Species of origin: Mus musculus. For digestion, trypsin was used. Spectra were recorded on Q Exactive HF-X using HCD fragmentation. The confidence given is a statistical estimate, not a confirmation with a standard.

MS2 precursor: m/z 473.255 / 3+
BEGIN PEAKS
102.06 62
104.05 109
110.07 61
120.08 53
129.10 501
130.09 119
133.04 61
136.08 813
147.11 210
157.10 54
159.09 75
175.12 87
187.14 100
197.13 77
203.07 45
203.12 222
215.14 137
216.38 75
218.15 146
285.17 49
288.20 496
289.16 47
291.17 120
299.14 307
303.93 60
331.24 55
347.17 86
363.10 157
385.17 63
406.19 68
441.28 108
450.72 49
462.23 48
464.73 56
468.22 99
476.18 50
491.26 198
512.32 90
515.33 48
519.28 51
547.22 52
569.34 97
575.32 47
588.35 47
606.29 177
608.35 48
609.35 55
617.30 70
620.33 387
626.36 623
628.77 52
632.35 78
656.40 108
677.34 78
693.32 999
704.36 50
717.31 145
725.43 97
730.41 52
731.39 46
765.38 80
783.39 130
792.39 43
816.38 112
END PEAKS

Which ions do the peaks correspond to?
147.11 y1, 218.15 y2, 331.24 y3, 491.26 y4, 606.29 y5, 693.32 y6, 347.17 y6²⁺, 792.39 y7, 441.28 b4, 512.32 b5, 569.34 b6, 285.17 b6²⁺, 626.36 b7, 725.43 b8, 129.10 y1-H2O, 130.09 y1-NH3, 120.08 b2-H2O²⁺, 608.35 b7-H2O, 363.10 SDC(+57.02) internal, 476.18 SDC(+57.02)L internal, 133.04 C(cam) immonium

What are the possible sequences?
#1 KQLAAGGVSDC(+57.02)LAK [99%]

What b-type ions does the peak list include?
b4, b5, b6, b7 and b8.

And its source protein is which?
Plasminogen (Plg, P20918), residues 39 to 52.

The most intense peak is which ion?
m/z 693.32, ion y6, the last 6 residues (SDCLAK), charge 1+.